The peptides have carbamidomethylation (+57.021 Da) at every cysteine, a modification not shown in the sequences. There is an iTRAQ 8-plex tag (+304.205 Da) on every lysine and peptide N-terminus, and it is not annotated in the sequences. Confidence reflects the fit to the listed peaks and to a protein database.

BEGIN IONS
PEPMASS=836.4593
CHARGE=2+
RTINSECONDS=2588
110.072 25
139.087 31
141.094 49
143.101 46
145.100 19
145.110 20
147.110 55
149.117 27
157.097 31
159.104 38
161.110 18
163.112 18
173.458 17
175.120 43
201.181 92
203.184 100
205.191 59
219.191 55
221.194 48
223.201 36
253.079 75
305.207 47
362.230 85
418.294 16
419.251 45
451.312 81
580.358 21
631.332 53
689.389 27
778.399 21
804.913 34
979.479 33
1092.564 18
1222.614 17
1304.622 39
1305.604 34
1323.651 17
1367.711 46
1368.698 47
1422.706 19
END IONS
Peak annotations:
ion	m/z
y1	451.312
y2	580.358
b1	362.230
b2	419.251
b4	631.332
b5	778.399
b7	979.479
b8	1092.564
Possible sequences:
1. GGPDFSNLEK: almost certain, 99%
Elemental formula: C60[13C]14H118N18[15N]2O23
Monoisotopic mass: 1670.9089 Da
Precursor error: -2.9 ppm
Cleavages seen: 7 of 9
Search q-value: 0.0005
Protein's organism: Sus scrofa
Observed mass: 1670.904 Da

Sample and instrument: The sample was taken from Sus scrofa domesticus. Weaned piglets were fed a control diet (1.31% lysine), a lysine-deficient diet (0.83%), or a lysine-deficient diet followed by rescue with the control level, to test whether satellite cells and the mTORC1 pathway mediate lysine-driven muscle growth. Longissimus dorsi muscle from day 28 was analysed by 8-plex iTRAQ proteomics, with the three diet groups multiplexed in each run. Recorded for this sample: run type: fraction series; strain: Duroc x Landrace x Large White crossbred; material: longissimus dorsi skeletal muscle; multiplexed diets: control (1.31% lysine), lysine deficiency (0.83% lysine), lysine rescue, pooled reference; fraction: 10. Cleavage enzyme: trypsin. Acquired on Orbitrap Fusion with HCD.